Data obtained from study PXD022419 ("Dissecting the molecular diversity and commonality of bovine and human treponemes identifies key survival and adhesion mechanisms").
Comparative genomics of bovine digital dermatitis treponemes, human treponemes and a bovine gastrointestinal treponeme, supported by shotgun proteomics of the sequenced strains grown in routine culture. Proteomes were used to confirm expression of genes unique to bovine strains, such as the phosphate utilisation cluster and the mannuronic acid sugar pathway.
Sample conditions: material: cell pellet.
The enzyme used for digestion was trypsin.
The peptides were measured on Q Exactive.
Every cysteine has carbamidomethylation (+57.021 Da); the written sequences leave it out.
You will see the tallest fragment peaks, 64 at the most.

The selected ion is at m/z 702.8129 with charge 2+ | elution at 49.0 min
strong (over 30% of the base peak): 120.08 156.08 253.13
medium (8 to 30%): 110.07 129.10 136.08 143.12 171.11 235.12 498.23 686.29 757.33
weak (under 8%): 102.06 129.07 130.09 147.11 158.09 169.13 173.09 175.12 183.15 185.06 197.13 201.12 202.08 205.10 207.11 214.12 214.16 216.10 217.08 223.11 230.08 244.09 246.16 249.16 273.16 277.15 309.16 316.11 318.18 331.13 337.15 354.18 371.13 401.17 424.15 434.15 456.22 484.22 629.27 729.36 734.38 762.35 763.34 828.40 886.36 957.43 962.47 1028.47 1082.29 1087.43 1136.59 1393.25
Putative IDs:
#1 GLFSNEAGMGSTPH (99%)
Mods: none | Chemical formula: C59H89N17O21S | Theoretical neutral mass: 1403.6140 Da | Bonds covered: 10 of 13 | Neutral mass: 1403.611 Da | Peptide ends: one end was not made by the enzyme
Ion assignments:
- 102.06: imm(E)
- 110.07: imm(H)
- 120.08: imm(F)
- 129.07: internal AG
- 143.12: a2
- 156.08: y1
- 171.11: b2
- 202.08: internal SN
- 216.10: internal NE-CO
- 235.12: y2-H2O
- 244.09: internal NE
- 253.13: y2
- 318.18: b3
- 331.13: internal SNE
- 354.18: y3
- 498.23: y5
- 629.27: y6
- 686.29: y7
- 757.33: y8
- 886.36: y9
- 1087.43: y11